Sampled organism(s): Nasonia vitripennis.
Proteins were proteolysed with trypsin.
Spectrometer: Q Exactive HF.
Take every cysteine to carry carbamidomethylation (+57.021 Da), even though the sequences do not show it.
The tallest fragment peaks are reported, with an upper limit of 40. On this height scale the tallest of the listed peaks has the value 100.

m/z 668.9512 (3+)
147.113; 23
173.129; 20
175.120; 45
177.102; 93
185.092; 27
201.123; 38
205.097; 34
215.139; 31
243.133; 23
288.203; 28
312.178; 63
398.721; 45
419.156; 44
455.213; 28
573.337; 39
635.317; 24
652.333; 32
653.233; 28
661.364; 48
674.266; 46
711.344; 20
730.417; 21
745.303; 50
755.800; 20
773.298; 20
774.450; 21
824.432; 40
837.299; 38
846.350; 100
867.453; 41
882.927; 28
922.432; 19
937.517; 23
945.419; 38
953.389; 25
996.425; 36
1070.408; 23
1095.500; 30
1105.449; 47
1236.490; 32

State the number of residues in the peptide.
Its length is 17 residues.

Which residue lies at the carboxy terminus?
Arginine, R.

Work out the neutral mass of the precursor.
2003.832 Da, i.e. (m/z − 1.00728) × 3.

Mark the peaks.
y(1) (175.120), y(2) (312.178), y(5) (674.266), y(6) (745.303), y(7) (846.350), y(8) (945.419), y(9) (1105.449), y(10) (1236.490), b(2) (205.097), y(12)-17(2+) (755.800), a(2) (177.102)

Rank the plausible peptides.
GFTTAQYMCVTASCDHR, probability 99%

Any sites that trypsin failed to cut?
There are none.

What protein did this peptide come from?
Tyr recombinase domain-containing protein (100122952, A0A7M7HH37), residues 562 to 578.